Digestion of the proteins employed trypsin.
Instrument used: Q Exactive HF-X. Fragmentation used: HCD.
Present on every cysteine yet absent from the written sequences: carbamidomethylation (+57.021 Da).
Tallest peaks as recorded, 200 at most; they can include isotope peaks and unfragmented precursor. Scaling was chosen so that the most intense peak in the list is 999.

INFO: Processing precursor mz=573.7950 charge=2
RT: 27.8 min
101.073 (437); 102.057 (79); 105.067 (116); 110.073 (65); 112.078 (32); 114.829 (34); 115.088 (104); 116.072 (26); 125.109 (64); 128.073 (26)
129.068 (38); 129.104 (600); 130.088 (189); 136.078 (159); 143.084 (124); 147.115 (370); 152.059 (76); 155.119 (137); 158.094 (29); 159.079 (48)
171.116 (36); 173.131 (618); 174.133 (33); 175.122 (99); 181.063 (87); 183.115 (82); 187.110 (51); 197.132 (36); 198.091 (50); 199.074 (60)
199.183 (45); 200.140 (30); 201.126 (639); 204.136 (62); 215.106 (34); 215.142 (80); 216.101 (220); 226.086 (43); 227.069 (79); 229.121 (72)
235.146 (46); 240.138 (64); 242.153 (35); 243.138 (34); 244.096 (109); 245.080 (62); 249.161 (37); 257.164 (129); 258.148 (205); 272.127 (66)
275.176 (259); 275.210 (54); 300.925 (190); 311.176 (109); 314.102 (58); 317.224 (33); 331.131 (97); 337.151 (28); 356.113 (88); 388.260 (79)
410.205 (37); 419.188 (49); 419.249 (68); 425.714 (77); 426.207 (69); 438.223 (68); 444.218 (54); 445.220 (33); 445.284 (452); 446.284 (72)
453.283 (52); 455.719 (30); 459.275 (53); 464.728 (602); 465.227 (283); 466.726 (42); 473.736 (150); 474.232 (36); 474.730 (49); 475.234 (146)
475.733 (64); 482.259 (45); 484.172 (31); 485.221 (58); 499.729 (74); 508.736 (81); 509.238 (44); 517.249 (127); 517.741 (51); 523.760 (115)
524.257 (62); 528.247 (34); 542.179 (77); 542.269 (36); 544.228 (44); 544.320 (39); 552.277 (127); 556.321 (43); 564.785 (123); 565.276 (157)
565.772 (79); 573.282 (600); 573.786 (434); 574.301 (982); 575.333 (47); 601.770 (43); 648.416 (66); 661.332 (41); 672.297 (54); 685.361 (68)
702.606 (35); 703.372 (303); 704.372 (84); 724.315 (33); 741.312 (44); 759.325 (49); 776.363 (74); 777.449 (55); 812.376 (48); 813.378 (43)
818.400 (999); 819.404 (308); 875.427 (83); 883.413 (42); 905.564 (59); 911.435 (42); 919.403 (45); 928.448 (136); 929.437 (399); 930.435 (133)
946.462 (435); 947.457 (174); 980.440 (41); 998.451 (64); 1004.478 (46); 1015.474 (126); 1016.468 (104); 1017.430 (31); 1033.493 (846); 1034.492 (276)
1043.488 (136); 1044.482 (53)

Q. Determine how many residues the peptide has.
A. The peptide is 10 residues long.

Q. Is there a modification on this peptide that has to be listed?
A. Nope.

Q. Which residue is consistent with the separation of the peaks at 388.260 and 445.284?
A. The residue matching the gap of 57.024 is glycine (G), residue mass 57.021.

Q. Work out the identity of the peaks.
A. 818.400 is y_7 | 1033.493 is y_9 | 201.126 is b_2 | 173.131 is a_2 | 464.728 is y_8-H2O(2+) | 129.104 is y_1-H2O | 445.284 is y_4 | 101.073 is Q immonium | 946.462 is y_8 | 929.437 is y_8-NH3 | 147.115 is y_1 | 819.404 is y_7 isotope | 703.372 is y_6 | 465.227 is y_8-H2O(2+) isotope | 1034.492 is y_9 isotope | 275.176 is y_2 | 216.101 is SQ internal | 258.148 is y_2-NH3 | 130.088 is y_1-NH3 | 947.457 is y_8 isotope | 565.276 is precursor-NH3(2+) | 473.736 is y_8(2+) | 928.448 is y_8-H2O | 930.435 is y_8-NH3 isotope | 257.164 is y_2-H2O | 517.249 is y_9(2+) | 1015.474 is y_9-H2O | 564.785 is precursor-H2O(2+) | 311.176 is b_3-H2O | 244.096 is QD internal | 1016.468 is y_9-H2O isotope | 331.131 is SQD internal | 704.372 is y_6 isotope | 183.115 is b_2-H2O | 508.736 is y_9-NH3(2+) | 102.057 is E immonium | 388.260 is y_3 | 227.069 is DE-H2O internal | 446.284 is y_4 isotope | 426.207 is b_4-H2O | 685.361 is y_6-H2O | 245.080 is DE internal | 444.218 is b_4 | 198.091 is SQ-H2O internal | 759.325 is b_7 | 509.238 is y_9-NH3(2+) isotope | 741.312 is b_7-H2O | 556.321 is y_5-H2O | 171.116 is GL internal | 242.153 is LQ internal | 445.220 is b_4 isotope | 174.133 is a_2 isotope

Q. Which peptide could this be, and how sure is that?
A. LSQDEEGLQK [secure]

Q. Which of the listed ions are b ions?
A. b2, b4 and b7.

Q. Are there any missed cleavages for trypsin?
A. Zero missed sites.

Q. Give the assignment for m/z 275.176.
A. The peak at m/z 275.176 is y_2: the last 2 residues (QK), charge 1+.

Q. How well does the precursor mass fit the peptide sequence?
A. Theoretical m/z = 573.7855, thus error = +16.6 ppm.